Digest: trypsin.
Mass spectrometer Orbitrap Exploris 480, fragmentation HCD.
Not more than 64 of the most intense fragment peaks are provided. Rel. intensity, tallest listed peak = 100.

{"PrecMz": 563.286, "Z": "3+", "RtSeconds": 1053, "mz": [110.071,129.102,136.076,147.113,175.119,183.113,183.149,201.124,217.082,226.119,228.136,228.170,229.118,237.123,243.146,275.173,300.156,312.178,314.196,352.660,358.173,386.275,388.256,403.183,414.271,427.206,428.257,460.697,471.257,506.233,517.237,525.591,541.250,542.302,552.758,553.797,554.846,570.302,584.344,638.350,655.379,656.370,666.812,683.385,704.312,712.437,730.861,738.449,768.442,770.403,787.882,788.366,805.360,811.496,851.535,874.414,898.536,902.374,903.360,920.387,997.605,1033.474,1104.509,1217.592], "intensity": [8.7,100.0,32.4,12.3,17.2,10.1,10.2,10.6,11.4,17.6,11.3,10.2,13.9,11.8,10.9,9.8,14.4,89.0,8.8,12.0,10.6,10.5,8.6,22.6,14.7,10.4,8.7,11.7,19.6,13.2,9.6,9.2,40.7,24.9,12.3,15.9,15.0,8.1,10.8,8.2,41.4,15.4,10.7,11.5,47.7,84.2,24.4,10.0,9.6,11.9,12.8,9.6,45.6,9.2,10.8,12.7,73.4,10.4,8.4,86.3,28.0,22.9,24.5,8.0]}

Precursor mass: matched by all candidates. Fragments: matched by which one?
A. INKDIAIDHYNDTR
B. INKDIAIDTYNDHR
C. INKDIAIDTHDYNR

B, INKDIAIDTYNDHR.

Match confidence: 0.99
Matched peaks:
- 175.119: y1
- 312.178: y2
- 427.206: y3
- 541.250: y4
- 704.312: y5
- 352.660: y5^2+
- 805.360: y6
- 403.183: y6^2+
- 920.387: y7
- 460.697: y7^2+
- 1033.474: y8
- 517.237: y8^2+
- 1104.509: y9
- 552.758: y9^2+
- 1217.592: y10
- 666.812: y11^2+
- 730.861: y12^2+
- 787.882: y13^2+
- 525.591: y13^3+
- 228.136: b2
- 471.257: b4
- 584.344: b5
- 655.379: b6
- 902.374: y7-H2O
- 903.360: y7-NH3
- 638.350: b6-NH3
- 201.124: int DI-CO
- 217.082: int DT
- 229.118: int DI
- 243.146: int NK
- 300.156: int DIA
- 358.173: int NKD
- 110.071: Imm-H
- 136.076: Imm-Y
Probably co-isolated: KVSVPQVIQK [z=2] - y1 147.113, b2 228.170, y2 275.173, y3 388.256, b4 414.271, y6 712.437, b7 738.449, b8 851.535, y8 898.536, y9 997.605